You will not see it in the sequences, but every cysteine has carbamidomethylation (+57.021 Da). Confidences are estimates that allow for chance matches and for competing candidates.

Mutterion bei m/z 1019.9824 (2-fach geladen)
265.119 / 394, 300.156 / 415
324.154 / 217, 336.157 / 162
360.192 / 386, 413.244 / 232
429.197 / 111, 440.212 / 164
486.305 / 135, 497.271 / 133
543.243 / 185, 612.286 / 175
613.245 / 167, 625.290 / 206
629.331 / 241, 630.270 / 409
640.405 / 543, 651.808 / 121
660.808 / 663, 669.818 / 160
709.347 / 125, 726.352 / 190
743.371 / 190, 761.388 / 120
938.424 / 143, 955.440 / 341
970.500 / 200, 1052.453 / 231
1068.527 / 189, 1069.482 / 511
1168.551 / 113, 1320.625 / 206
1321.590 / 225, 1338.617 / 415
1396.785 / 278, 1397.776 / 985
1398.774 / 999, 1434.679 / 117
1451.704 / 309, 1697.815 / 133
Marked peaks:
m/z 300.156: b3
m/z 324.154: y3
m/z 336.157: internal TYA
m/z 429.197: b4
m/z 440.212: internal PDIN
m/z 543.243: b5
m/z 613.245: b6-NH3
m/z 630.270: b6
m/z 938.424: b9-NH3
m/z 955.440: b9
m/z 970.500: y9
m/z 1052.453: b10-NH3
m/z 1069.482: b10
m/z 1320.625: b13-H2O
m/z 1321.590: b13-NH3
m/z 1338.617: b13
m/z 1434.679: b14-NH3
m/z 1451.704: b14
m/z 1697.815: b16-H2O
Putative peptide: ALDENSPDINPTALYTYAA, 0.99
Elemental formula: C90H135N21O33
Precursor error: -1.4 ppm
Share of listed intensity explained: 41%
Bonds covered: 9 of 18
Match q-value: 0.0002
From protein: Myo-inositol-1-phosphate synthase (MXAN_0452, Q1DF51)
Location: 190-208
Neutral mass: 2037.950 Da
Cleavage: one end was not made by the enzyme
Residues whose order the peaks leave open: A1-D3, P7-I9, P11-A13, Y15-T16, Y17-A19

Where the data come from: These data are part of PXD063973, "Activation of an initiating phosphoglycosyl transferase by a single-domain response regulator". The sample under study is from Myxococcus xanthus DK 1622. Digestion of the proteins employed trypsin. The fragmentation method was HCD, and the measurements were made on Orbitrap Exploris 480.